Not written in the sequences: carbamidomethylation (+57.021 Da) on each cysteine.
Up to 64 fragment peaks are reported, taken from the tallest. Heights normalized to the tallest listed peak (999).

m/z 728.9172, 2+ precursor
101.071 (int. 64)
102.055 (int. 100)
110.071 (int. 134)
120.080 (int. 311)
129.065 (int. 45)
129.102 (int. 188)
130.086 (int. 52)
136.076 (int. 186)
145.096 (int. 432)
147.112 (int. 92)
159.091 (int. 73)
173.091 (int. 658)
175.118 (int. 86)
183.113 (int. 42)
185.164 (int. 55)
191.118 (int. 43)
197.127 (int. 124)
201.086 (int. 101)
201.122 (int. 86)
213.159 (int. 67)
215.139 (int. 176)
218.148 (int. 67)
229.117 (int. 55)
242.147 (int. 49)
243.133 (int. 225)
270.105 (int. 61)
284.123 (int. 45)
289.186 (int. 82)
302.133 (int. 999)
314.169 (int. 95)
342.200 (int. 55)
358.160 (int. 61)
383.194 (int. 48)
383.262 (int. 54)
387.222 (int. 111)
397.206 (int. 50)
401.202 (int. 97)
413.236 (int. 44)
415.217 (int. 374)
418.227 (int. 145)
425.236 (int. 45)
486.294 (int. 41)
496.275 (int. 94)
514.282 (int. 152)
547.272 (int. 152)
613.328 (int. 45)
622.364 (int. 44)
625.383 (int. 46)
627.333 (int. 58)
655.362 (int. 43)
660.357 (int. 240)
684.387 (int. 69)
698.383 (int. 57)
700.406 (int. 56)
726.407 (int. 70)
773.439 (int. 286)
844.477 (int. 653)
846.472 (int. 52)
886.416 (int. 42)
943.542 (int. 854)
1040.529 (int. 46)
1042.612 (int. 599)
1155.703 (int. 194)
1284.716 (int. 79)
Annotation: 302.133: b3+, 943.542: y9+, 173.091: b2+, 844.477: y8+, 1042.612: y10+, 145.096: a2+, 415.217: b4+, 773.439: y7+, 660.357: y6+, 243.133: int. EI, 1155.703: y11+, 129.102: y1-H2O+, 215.139: int. EI-CO, 547.272: y5+, 514.282: b5+, 418.227: y4+, 387.222: y7++, 201.086: int. AE, 102.055: imm E, 401.202: y4-NH3+, 314.169: int. AEI, 496.275: b5-H2O+, 147.112: y1+, 201.122: y2-NH3+, 289.186: y3+, 1284.716: y12+, 684.387: b7+, 213.159: int. IV, 218.148: y2+, 342.200: int. EIV, 185.164: int. IV-CO, 383.262: int. IVVA, 130.086: y1-NH3+, 397.206: b4-H2O+, 284.123: b3-H2O+, 413.236: int. AEIV
Call: TAEIVVAIIEEAAK
How sure: 99%
Competing matches: -
PTMs: none | Molecular formula: C65H113N15O22 | Theoretical neutral mass: 1455.8185 Da | Precursor mass error: +1.0 ppm | Cleavages seen: 12 of 13 | Protein match: Deacylase (BATR1942_10265, A0ABM5LYL4) | Location: 358-371 | Measured neutral mass: 1455.820 Da | Order taken from the database: T1-A2

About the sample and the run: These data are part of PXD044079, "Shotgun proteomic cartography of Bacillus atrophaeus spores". Species: Bacillus atrophaeus ATCC 9372. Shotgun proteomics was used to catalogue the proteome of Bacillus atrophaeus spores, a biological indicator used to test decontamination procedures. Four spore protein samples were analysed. The enzyme used for digestion was trypsin. The data come from Q Exactive HF.